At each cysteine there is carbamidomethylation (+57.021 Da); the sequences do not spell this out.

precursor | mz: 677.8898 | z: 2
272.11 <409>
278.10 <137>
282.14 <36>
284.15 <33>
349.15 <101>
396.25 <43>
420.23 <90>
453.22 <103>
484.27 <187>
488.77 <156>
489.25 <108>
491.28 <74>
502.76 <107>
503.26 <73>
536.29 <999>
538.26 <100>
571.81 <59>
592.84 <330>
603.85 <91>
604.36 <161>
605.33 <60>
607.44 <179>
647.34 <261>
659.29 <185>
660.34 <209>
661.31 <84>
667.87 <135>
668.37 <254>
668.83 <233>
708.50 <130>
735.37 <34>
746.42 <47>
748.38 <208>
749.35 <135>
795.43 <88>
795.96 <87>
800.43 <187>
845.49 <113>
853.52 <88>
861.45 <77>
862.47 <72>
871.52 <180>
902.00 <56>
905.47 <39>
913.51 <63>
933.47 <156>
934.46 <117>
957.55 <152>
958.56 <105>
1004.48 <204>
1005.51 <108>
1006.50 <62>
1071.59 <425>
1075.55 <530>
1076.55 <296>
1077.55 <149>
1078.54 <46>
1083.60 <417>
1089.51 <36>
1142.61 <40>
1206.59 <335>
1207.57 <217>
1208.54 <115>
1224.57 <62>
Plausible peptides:
1. AVLPILTYPDPR - 99%
Modifications: none
Chemical formula: C64H103N15O17
Error: -0.4 ppm
Bond coverage: 7 of 11
Protein: Peptide deformylase (def, A0A1E7YZR1)
Location: 2-13
Taxon: Acidithiobacillus caldus
Measured neutral mass: 1353.765 Da
Stretches of unproven order: A1-V2, P4-I5, P9-D10, P11-R12
Annotation: y2 272.11, b3 284.15, y4 484.27, y9^2 536.29, y10^2 592.84, b6 607.44, y5 647.34, p-18^2 668.83, b7 708.50, y6 748.38, b8-18 853.52, y7 861.45, b8 871.52, y8-17 957.55, y8-17+i 958.56, y9 1071.59, b10 1083.60

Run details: In terms of species, the sample is from Acidithiobacillus caldus. Recorded for this sample: material: planktonic cells. Digest: trypsin. The experiment used LTQ Orbitrap Elite as its mass spectrometer. Fragments were measured at unit resolution, so match them within 0.5 m/z.